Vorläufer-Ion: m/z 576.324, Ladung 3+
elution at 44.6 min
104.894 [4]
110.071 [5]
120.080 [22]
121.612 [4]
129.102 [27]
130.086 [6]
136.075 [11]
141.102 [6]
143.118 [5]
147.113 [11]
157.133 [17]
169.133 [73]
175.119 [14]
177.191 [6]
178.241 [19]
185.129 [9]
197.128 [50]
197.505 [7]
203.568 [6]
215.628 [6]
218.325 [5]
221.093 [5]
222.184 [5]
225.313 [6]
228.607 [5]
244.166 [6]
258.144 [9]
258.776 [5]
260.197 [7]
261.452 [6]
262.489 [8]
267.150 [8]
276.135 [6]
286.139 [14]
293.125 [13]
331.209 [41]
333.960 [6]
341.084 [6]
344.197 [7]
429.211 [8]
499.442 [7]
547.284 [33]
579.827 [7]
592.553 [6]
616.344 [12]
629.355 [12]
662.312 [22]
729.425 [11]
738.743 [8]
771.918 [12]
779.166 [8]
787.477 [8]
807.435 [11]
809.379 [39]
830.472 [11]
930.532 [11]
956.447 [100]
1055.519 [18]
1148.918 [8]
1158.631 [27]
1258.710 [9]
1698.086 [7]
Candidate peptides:
1) IADGLVDLDEANKILK	0.90
Chemical formula: C76H131N19O26 | Calculated monoisotopic mass: 1725.9513 Da | Cleavages seen: 7 of 15 | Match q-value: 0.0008 | Neutral mass: 1725.950 Da
Ion assignments: {"y1-H2O": 129.102, "y1-NH3": 130.086, "y1": 147.113, "a2": 157.133, "b2": 185.129, "y2": 260.197, "y10^2": 579.827, "y11^2": 629.355, "y14^2": 771.918, "y15^2": 807.435, "y8": 930.532, "y10": 1158.631}

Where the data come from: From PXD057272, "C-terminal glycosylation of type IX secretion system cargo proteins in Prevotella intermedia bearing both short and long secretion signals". Biological source: Prevotella intermedia ATCC 25611 = DSM 20706. Sample conditions: strain: ATCC 25611; medium: brain-heart infusion and tryptic soy broth with hemin, vitamin K and cysteine; time: 24 h growth. The peptides result from digestion with trypsin. Measured on Orbitrap Fusion Lumos.